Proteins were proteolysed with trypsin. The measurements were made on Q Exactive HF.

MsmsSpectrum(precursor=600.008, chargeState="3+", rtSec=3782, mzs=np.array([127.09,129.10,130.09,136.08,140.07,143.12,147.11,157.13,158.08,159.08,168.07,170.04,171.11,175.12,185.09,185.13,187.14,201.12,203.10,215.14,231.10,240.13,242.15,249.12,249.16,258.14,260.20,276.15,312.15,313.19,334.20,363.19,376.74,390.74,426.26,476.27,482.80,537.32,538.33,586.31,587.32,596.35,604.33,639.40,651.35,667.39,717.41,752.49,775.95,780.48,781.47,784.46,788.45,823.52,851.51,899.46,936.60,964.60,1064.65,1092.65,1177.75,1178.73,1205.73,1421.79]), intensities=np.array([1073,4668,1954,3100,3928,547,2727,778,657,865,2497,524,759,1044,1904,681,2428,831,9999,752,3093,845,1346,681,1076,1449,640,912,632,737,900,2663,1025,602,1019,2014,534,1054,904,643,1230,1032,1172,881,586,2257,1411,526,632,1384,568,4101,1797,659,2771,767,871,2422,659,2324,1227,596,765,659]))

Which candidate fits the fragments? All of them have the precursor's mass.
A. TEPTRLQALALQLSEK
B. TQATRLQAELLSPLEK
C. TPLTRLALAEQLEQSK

A, namely TEPTRLQALALQLSEK. b and y ions matched in the spectrum: 9 for A, 2 for B and 2 for C.

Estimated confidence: 99%
Fragment assignments: 129.10 -> y1-H2O | 130.09 -> y1-NH3 | 147.11 -> y1 | 203.10 -> a2 | 231.10 -> b2 | 258.14 -> y2-H2O | 276.15 -> y2 | 313.19 -> int(LQA) | 363.19 -> y3 | 476.27 -> y4 | 596.35 -> int(PTRLQ) | 604.33 -> y5 | 667.39 -> int(PTRLQA) | 717.41 -> y6 | 775.95 -> y14-NH3^2+ | 784.46 -> y14^2+ | 788.45 -> y7